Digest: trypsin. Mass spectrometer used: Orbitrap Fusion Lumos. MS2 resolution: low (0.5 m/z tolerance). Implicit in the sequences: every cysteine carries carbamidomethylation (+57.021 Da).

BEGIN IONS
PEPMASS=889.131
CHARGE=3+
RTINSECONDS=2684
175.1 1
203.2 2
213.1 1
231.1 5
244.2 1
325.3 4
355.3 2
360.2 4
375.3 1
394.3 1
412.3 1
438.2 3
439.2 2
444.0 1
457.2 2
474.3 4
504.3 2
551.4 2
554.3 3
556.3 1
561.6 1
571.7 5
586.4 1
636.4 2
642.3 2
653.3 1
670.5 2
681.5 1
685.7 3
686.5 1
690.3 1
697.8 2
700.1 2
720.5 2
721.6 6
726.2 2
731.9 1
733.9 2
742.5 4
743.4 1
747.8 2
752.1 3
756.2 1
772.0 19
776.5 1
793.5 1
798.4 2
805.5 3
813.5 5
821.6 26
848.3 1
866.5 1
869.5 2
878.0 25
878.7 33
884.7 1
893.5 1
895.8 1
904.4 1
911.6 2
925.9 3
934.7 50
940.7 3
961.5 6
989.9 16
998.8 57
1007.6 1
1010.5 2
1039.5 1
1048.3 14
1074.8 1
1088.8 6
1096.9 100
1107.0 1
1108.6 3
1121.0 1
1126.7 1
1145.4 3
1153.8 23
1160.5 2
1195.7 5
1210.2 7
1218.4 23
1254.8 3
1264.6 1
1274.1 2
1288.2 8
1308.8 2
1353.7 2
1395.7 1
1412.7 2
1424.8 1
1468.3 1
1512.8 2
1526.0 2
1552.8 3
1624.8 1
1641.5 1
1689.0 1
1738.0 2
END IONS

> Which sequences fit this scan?
TEENPVQILVTAVENAAPREETVR, secure, 99%

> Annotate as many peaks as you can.
203.2 [a(2)]; 231.1 [b(2)]; 360.2 [b(3)]; 474.3 [b(4)]; 554.3 [b(5)-NH3]; 571.7 [y(10)++]; 636.4 [y(11)++]; 721.6 [y(13)++]; 772.0 [y(14)++]; 821.6 [y(15)++]; 878.0 [y(16)++]; 934.7 [y(17)++]; 989.9 [y(18)-H2O++ or y(18)-NH3++]; 998.8 [y(18)++]; 1048.3 [y(19)++]; 1096.9 [y(20)++]; 1153.8 [y(21)++]; 1218.4 [y(22)++]; 1254.8 [y(11)-NH3]

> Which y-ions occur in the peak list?
y10, y11, y13, y14, y15, y16, y17, y18, y19, y20, y21 and y22.

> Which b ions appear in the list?
b2, b3 and b4.

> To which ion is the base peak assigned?
m/z 1096.9 is assigned as y(20)++, that is, the last 20 residues (PVQILVTAVENAAPREETVR), charge 2+.

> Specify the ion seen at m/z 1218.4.
Peak at m/z 1218.4, assigned y(22)++: the last 22 residues (ENPVQILVTAVENAAPREETVR), charge 2+.